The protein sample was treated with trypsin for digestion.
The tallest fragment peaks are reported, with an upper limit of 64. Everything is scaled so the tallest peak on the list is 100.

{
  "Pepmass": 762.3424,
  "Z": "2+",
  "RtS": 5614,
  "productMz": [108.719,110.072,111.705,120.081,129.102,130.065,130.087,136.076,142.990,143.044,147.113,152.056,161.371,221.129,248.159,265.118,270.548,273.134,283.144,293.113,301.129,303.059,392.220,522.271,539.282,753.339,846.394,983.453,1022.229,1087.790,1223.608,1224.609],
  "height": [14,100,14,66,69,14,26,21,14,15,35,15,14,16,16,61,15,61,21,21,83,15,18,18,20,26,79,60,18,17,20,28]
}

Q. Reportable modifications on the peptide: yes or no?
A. None to report.

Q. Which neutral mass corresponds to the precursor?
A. Neutral mass: 1522.670 Da; formula: (m/z − 1.00728) × 2.

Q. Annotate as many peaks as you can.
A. 110.072 -> imm(H) | 120.081 -> imm(F) | 129.102 -> y1-H2O | 130.087 -> y1-NH3 | 136.076 -> imm(Y) | 147.113 -> y1 | 248.159 -> y2 | 265.118 -> a2 | 293.113 -> b2 | 392.220 -> y4 | 539.282 -> y5 | 753.339 -> precursor-H2O(2+) | 846.394 -> y8 | 983.453 -> y9

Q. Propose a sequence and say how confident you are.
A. EYFTHSGYFGSTK (99%)

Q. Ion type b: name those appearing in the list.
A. b2.

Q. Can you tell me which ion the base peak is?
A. m/z 110.072 is labelled imm(H), which refers to the immonium ion of histidine.